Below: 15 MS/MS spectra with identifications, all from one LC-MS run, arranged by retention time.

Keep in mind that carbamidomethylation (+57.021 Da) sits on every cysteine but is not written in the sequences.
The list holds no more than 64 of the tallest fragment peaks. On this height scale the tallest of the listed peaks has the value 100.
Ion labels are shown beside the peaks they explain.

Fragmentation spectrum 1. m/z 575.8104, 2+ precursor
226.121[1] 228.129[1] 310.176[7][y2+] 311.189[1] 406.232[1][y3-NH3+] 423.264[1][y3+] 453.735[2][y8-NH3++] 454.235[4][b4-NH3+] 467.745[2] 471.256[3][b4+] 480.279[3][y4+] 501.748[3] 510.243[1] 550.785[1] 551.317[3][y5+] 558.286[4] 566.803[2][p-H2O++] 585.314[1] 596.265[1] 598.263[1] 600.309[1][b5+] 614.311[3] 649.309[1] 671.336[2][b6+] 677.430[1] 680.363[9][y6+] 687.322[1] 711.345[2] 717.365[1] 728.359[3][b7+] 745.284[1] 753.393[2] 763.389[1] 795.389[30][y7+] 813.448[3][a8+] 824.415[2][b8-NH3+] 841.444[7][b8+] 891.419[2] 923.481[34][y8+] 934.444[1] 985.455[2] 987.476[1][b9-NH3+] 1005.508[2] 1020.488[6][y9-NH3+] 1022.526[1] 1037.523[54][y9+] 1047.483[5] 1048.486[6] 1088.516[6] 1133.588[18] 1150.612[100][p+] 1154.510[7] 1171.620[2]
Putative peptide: LNKDEAGIYK
Confidence: near certain
Share of listed intensity explained: 77%
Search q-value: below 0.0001
Neutral mass: 1149.606 Da
Order taken from the database: Y9-K10

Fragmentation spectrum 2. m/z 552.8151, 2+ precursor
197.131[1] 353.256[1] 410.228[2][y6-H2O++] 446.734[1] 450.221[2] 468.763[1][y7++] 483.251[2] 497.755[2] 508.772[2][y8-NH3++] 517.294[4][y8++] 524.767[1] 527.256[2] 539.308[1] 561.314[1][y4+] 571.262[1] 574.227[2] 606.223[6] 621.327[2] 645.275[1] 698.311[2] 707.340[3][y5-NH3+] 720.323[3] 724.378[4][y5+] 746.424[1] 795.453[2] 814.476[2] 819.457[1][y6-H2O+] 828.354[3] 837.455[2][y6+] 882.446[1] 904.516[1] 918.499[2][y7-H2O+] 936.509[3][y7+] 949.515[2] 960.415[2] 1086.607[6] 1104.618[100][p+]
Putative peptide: APVIYETRR
Confidence: very likely
Share of listed intensity explained: 71%
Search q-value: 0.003
Neutral mass: 1103.616 Da
Order taken from the database: E6-R9

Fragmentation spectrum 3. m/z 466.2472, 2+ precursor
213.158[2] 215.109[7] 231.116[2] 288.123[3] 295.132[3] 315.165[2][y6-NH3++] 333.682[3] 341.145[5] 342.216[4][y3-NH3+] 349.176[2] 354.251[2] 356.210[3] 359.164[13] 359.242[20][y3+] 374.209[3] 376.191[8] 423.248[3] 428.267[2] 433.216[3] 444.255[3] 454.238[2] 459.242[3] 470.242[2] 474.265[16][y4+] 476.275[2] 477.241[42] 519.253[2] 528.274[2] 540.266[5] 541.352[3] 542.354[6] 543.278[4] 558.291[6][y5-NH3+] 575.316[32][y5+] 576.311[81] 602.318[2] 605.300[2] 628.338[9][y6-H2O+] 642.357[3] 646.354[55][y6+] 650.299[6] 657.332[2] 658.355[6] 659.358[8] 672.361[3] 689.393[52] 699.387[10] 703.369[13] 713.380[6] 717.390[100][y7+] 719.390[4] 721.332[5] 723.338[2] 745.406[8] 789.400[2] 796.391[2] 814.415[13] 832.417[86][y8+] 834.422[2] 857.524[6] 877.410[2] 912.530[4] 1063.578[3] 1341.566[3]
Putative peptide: VDAATDLAR
Confidence: near certain
Share of listed intensity explained: 46%
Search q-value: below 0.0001
Neutral mass: 930.480 Da
Order taken from the database: L7-R9

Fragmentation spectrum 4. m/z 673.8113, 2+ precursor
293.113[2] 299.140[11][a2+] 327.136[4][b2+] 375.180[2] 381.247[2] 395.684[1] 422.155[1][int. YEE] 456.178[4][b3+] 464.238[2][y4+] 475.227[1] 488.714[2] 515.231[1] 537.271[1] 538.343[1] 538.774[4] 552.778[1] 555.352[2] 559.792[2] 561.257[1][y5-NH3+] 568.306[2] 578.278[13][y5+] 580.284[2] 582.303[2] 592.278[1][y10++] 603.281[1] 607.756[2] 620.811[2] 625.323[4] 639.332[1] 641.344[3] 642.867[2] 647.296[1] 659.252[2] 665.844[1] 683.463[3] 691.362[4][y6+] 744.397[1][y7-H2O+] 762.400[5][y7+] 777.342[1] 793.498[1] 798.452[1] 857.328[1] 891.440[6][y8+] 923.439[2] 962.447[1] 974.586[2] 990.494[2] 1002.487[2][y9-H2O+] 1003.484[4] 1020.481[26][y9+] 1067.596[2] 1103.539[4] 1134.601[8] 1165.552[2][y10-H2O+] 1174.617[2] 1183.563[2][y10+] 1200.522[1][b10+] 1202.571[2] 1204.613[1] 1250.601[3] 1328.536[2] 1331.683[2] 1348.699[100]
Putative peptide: YYEEAINETSK
Confidence: near certain
Share of listed intensity explained: 31%
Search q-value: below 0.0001
Neutral mass: 1345.608 Da
Order taken from the database: E8-S10

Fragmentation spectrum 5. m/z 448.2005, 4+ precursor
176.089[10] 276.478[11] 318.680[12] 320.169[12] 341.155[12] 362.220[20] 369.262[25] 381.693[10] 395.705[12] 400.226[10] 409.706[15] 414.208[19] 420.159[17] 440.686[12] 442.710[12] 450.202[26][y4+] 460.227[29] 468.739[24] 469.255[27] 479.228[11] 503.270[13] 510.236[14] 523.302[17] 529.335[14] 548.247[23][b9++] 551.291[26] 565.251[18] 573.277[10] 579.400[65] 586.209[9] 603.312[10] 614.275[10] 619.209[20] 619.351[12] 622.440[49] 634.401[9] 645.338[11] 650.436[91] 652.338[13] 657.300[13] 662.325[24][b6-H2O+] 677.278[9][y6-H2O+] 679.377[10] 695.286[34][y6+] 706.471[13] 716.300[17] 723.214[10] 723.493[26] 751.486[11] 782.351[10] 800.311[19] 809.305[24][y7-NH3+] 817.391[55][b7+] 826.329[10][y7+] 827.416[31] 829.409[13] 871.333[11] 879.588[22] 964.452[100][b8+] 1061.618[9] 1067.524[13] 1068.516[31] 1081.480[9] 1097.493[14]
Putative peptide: HELKGDHFMMNDGMK
Confidence: very likely
Share of listed intensity explained: 23%
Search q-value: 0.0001
Neutral mass: 1788.773 Da
Order taken from the database: H1-H7, M10-N11, D12-K15

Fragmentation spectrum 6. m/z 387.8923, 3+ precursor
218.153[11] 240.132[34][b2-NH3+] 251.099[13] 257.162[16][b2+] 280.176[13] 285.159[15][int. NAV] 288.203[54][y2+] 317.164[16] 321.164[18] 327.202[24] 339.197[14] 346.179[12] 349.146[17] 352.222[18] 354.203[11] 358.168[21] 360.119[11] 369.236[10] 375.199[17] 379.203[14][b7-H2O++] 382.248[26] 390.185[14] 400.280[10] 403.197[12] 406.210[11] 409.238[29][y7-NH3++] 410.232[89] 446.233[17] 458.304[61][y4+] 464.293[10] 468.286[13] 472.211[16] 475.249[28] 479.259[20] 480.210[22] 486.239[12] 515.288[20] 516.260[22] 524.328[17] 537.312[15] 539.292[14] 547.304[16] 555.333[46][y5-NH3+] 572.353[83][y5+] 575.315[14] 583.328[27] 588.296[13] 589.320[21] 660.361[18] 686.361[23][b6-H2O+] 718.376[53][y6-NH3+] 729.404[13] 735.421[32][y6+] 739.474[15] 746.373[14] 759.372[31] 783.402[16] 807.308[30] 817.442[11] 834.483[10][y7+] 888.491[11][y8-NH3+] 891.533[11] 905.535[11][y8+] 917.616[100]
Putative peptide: QKAVYNAVLR
Confidence: very likely
Share of listed intensity explained: 34%
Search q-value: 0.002
Neutral mass: 1160.655 Da
Order taken from the database: Q1-K2, A7-V8, L9-R10

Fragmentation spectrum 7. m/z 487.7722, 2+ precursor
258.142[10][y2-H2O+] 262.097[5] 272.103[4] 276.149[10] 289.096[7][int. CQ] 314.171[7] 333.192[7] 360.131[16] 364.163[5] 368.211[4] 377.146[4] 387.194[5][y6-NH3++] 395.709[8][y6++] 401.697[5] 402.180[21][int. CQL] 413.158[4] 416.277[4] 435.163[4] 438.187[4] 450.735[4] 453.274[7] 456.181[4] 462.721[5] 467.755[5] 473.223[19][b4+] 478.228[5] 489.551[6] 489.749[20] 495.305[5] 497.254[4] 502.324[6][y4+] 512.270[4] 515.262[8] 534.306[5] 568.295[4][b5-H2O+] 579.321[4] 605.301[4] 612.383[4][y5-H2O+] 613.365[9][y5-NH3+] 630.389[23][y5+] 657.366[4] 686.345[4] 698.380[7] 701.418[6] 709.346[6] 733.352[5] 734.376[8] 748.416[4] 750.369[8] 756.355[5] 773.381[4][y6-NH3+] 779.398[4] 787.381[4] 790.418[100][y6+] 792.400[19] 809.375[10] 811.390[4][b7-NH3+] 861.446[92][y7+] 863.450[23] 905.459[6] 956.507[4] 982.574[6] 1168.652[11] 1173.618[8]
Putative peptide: LACQLIEK
Confidence: near certain
Share of listed intensity explained: 49%
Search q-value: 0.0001
Neutral mass: 973.530 Da
Order taken from the database: L5-K8

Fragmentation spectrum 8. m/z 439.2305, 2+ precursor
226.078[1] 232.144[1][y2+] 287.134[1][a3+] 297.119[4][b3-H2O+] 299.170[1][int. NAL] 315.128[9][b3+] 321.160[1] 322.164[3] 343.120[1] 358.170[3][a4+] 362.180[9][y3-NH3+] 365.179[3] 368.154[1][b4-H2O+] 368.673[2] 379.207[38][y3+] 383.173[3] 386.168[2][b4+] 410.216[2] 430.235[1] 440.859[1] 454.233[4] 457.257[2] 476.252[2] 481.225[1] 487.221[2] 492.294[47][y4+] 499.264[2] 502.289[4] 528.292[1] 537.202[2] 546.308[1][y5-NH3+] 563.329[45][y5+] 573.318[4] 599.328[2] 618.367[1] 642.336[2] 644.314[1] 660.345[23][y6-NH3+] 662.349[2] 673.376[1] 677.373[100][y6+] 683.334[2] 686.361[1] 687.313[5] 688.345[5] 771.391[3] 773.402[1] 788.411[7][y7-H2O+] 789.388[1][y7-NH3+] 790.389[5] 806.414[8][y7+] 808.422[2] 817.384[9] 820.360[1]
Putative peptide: AENALFGR
Confidence: near certain
Share of listed intensity explained: 78%
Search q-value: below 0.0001
Neutral mass: 876.446 Da
Order taken from the database: G7-R8

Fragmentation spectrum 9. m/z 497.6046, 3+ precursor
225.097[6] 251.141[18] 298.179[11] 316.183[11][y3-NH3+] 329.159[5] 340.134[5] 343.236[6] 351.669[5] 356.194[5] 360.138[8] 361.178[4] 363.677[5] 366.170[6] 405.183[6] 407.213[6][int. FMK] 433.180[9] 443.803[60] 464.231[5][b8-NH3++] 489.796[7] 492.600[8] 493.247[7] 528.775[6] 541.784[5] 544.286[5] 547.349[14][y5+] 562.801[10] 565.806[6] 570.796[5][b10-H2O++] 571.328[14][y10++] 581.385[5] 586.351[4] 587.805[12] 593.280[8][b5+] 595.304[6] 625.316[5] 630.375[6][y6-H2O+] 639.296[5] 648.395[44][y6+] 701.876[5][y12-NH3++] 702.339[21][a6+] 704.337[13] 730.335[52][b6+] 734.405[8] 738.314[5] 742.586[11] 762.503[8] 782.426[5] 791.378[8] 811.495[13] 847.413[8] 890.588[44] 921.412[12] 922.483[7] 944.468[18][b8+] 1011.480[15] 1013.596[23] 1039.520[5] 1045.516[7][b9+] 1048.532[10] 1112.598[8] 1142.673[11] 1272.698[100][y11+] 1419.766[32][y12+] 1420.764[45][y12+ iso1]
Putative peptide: AFMKDHITTIVSK
Confidence: near certain
Share of listed intensity explained: 46%
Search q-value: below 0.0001
Neutral mass: 1489.792 Da
Order taken from the database: K4-D5, I10-K13

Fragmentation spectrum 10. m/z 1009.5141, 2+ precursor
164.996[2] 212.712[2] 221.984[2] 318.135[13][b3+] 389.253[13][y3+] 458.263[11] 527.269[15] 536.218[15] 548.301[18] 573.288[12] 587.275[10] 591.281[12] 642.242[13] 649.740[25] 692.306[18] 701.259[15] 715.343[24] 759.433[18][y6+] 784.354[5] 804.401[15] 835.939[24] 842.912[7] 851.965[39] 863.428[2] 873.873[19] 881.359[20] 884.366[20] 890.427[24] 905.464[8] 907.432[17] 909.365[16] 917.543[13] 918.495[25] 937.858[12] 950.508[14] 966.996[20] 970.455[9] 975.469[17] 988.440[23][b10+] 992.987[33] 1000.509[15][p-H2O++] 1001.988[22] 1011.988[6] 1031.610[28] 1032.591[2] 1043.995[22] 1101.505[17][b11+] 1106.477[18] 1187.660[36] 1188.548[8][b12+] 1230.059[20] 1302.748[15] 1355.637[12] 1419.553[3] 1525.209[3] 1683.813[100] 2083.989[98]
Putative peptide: SETANSQNGVISAQIETLR
Confidence: very likely
Share of listed intensity explained: 10%
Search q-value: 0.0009
Neutral mass: 2017.014 Da
Order taken from the database: S1-T3, A4-V10, Q14-E16, T17-R19

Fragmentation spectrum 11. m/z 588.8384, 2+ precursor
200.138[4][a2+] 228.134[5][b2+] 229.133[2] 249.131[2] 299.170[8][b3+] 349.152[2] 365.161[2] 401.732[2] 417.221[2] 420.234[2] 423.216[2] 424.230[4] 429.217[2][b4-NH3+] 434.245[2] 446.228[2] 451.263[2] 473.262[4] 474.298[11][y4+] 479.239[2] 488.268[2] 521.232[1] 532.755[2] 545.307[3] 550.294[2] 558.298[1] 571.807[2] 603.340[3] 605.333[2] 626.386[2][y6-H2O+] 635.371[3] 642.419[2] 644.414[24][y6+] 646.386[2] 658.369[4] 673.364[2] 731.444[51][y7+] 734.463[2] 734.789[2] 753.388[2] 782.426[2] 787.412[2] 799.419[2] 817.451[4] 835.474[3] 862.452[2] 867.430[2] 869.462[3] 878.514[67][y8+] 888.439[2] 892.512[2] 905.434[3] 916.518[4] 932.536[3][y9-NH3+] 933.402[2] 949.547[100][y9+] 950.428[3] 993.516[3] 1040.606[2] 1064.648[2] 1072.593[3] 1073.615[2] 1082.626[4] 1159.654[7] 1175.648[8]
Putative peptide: NIAFSGLVVTR
Confidence: near certain
Share of listed intensity explained: 68%
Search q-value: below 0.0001
Neutral mass: 1175.662 Da
Order taken from the database: N1-I2, G6-L7, V8-R11

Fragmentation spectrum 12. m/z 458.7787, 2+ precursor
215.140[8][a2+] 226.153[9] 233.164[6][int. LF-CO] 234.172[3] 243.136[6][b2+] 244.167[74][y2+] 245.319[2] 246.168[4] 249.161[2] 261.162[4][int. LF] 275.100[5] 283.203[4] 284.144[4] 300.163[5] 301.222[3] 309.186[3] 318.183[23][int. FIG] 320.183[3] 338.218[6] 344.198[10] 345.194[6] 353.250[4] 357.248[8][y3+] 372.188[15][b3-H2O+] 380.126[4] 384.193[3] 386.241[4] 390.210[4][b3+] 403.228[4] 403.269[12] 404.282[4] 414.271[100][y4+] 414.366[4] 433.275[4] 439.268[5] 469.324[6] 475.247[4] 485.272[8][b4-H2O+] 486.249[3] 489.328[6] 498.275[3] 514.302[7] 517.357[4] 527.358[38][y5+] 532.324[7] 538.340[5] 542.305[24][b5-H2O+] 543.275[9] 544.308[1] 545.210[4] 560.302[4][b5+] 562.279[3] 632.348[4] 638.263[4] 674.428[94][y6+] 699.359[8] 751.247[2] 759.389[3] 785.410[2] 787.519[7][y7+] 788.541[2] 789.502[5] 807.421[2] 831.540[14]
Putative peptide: ELFIGIPK
Confidence: near certain
Share of listed intensity explained: 66%
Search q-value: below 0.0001
Neutral mass: 915.543 Da
Order taken from the database: P7-K8

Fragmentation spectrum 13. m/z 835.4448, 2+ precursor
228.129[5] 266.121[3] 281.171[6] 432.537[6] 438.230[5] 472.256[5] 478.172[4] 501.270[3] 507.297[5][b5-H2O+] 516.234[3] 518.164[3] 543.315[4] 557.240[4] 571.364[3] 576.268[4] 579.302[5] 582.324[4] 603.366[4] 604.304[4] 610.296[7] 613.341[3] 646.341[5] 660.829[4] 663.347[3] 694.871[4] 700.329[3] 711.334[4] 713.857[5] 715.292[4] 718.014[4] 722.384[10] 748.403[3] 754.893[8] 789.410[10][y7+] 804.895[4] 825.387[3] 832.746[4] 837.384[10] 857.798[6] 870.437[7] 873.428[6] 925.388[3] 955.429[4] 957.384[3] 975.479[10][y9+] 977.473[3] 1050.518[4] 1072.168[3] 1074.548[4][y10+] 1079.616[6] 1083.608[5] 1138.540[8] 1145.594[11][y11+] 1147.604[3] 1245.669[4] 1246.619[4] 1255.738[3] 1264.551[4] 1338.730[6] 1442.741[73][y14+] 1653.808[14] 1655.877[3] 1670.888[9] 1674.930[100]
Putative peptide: NIPTVAVDADDAISLR
Confidence: very likely
Share of listed intensity explained: 23%
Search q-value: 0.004
Neutral mass: 1668.875 Da
Order taken from the database: N1-I2, P3-V5, D8-A9, D10-R16

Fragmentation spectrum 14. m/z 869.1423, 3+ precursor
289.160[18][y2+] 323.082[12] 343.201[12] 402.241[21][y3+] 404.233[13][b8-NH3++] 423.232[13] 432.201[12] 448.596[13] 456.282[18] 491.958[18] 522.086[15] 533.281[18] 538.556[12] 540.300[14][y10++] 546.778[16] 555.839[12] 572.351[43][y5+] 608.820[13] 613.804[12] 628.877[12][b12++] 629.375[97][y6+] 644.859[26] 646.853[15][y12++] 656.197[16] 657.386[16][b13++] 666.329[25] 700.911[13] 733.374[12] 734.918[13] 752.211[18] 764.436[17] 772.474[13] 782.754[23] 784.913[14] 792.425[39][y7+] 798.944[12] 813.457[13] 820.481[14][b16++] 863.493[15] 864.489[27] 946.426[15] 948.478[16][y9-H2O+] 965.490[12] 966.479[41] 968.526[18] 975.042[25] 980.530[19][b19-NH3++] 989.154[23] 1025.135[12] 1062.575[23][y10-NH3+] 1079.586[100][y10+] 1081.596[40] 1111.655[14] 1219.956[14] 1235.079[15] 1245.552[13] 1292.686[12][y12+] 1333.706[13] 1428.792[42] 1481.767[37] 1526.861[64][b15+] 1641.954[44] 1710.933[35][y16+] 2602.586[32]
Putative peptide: IEVIKGPSATLFGNVLSSYGGLINR
Confidence: very likely
Share of listed intensity explained: 40%
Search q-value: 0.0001
Neutral mass: 2604.405 Da
Order taken from the database: I1-A9, T10-F12, N14-V15, G21-L22, N24-R25

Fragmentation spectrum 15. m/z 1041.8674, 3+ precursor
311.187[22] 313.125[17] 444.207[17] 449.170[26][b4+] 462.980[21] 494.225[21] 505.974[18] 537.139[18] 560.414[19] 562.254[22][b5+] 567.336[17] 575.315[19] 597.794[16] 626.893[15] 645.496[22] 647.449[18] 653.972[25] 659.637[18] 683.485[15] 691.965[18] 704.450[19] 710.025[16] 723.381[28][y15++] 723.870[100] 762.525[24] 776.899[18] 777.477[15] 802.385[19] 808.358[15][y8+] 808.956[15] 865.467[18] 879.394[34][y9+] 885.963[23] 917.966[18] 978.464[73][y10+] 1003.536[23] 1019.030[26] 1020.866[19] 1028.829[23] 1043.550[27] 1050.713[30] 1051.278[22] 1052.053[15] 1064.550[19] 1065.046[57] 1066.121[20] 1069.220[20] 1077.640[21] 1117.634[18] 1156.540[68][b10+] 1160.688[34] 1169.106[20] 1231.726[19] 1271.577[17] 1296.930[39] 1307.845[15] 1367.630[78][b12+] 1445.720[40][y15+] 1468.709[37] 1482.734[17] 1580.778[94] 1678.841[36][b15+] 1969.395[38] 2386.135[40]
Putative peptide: TTDMIFNYAVNPVLVPVGTIVANGGTMSNK
Confidence: very likely
Share of listed intensity explained: 24%
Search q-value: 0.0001
Neutral mass: 3122.580 Da
Order taken from the database: T1-M4, F6-V10, N11-P12, V13-V15, P16-I20, N23-K30

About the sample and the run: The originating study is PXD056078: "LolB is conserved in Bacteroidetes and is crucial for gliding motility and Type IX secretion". The origin of the sample is Flavobacterium johnsoniae. Proteins were subjected to digestion with trypsin. Instrument used: timsTOF Pro.